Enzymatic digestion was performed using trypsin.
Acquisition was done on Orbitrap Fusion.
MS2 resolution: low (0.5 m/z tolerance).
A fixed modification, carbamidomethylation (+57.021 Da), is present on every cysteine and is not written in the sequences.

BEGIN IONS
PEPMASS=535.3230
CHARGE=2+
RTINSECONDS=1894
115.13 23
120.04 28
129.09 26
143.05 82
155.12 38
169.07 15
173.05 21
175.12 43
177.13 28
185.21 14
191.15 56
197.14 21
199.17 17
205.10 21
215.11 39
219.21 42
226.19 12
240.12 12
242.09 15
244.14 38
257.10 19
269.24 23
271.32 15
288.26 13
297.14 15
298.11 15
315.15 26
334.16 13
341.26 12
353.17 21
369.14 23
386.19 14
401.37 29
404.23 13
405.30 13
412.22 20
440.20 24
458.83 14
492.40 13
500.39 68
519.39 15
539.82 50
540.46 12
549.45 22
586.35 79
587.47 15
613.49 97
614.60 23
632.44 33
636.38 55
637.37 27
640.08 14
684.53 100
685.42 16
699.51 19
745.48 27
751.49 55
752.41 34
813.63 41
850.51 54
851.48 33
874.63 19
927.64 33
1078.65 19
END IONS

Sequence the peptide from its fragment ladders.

The precursor at m/z 535.3230 with charge 2+ has a neutral mass of 1068.631 Da.

The y series goes from the C-terminus, and its starting value is water plus a proton (19.018):
y1 175.12: +156.10 = R
y2 288.26: +113.14 = L/I
y3 401.37: +113.11 = L/I
y4 500.39: +99.02 = V
y5 613.49: +113.10 = L/I
y6 684.53: +71.04 = A
y7 813.63: +129.10 = E
y8 927.64: +114.01 = N
How far from the last y ion to MH+? 142.00 = perhaps A + A

In the b series, reading runs from the N-terminus and begins at a proton (1.007):
b2 143.05: +142.04 = perhaps A + A
b3 257.10: +114.05 = N
b4 386.19: +129.09 = E

That gives (142.04 Da)NEALVLLR; these steps do not settle the rest. L = Leu or Ile.

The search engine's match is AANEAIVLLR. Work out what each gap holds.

AA accounts for the 142.04 gap (calc. 142.074).
The peptide's calculated mass is 1068.629 Da.

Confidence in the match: 0.99
Interpreted peaks: a(2) at 115.13; b(2) at 143.05; y(1) at 175.12; b(3)-NH3 at 240.12; b(3) at 257.10; y(2) at 288.26; b(4)-NH3 at 369.14; b(4) at 386.19; y(3) at 401.37; b(5)-NH3 at 440.20; y(4) at 500.39; y(5) at 613.49; y(5) 13C at 614.60; y(6) at 684.53; y(6) 13C at 685.42; y(7) at 813.63; y(8) at 927.64